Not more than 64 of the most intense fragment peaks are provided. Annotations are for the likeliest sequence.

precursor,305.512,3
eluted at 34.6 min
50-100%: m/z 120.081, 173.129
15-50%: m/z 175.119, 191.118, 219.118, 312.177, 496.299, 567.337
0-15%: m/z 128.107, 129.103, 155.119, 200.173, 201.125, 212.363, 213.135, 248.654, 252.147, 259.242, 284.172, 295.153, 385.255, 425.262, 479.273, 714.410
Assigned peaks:
120.081: F immonium
173.129: a2
175.119: y1
201.125: b2
213.135: y3(2+)
248.654: y4(2+)
284.172: y5(2+)
295.153: y2-NH3
312.177: y2
425.262: y3
479.273: y4-NH3
496.299: y4
567.337: y5
714.410: y6
Top candidate: TVFAALHR - very strong
Formula: C42H67N13O10
Matched intensity: 79%
Backbone bonds with an ion: 6 of 7
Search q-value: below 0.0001
Organism: Brucella abortus
Neutral mass: 913.514 Da
Order taken from the database: T1-V2

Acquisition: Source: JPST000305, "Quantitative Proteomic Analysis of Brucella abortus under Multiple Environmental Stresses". The sample material stems from Brucella abortus. The sample: strain: 104-M; material: cells. The proteins were cleaved with trypsin. The data come from Q Exactive.